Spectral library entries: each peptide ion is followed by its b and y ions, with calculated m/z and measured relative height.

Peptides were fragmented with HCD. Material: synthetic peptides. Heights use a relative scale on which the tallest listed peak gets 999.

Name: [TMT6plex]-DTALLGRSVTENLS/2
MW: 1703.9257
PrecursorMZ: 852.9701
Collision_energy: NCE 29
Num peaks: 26
219.134 40 y2
333.177 20 y3
345.197 420 b1
446.245 120 b2
462.219 10 y4
478.790 110 b7²⁺
517.282 160 b3
522.306 60 b8²⁺
571.840 80 b9²⁺
622.364 70 b10²⁺
630.366 240 b4
686.885 430 b11²⁺
743.450 200 b5
743.907 999 b12²⁺
800.449 819 b13²⁺
905.469 30 y8
956.573 10 b7
962.490 110 y9
1075.574 90 y10
1142.673 20 b9
1188.658 50 y11
1243.721 10 b10
1259.695 70 y12
1360.743 180 y13
1372.763 20 b11
1486.806 20 b12

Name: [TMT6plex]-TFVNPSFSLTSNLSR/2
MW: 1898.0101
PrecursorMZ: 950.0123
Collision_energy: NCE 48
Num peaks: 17
175.119 360 y1
262.151 90 y2
331.218 999 b1
375.235 50 y3
478.286 659 b2
489.278 60 y4
577.355 300 b3
677.358 50 y6
691.398 440 b4
788.450 20 b5
790.442 30 y7
875.482 50 b6
877.474 40 y8
1024.542 30 y9
1109.583 20 b8
1208.627 50 y11
1322.670 20 y12

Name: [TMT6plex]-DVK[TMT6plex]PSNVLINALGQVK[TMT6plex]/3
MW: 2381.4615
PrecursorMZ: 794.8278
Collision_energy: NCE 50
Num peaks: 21
345.197 559 b1
376.276 410 y1
401.265 210 b3²⁺
444.266 230 b2
449.792 30 b4²⁺
475.344 180 y2
493.308 140 b5²⁺
536.340 490 y8²⁺
550.329 999 b6²⁺
599.863 260 b7²⁺
603.403 40 y3
642.416 60 y10²⁺
656.405 150 b8²⁺
660.424 160 y4
712.948 10 b9²⁺
773.508 100 y5
801.523 130 b3
844.545 20 y6
958.588 20 y7
985.608 10 b5
1099.651 90 b6

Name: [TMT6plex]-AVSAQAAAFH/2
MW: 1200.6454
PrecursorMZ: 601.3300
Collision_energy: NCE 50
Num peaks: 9
156.077 999 y1
301.207 380 b1
303.145 70 y2
400.276 280 b2
487.308 400 b3
558.345 350 b4
686.403 350 b5
757.441 120 b6
828.478 30 b7

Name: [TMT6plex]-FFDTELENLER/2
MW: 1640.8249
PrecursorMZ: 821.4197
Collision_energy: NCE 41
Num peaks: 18
175.119 999 y1
304.162 110 y2
377.239 460 b1
417.246 90 y3
524.307 150 b2
531.289 370 y4
639.334 659 b3
660.331 60 y5
740.382 230 b4
773.415 240 y6
869.424 729 b5
902.458 60 y7
982.508 210 b6
1003.505 450 y8
1111.551 160 b7
1118.532 100 y9
1225.594 90 b8
1265.601 120 y10

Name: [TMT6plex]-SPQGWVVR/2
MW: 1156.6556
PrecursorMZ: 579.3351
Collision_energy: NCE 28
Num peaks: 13
175.119 869 y1
274.187 40 y2
317.202 999 b1
373.256 40 y3
421.238 100 y7²⁺
542.314 100 b3
559.335 20 y4
599.335 200 b4
616.357 70 y5
785.414 250 b5
841.468 679 y7
884.483 350 b6
983.551 270 b7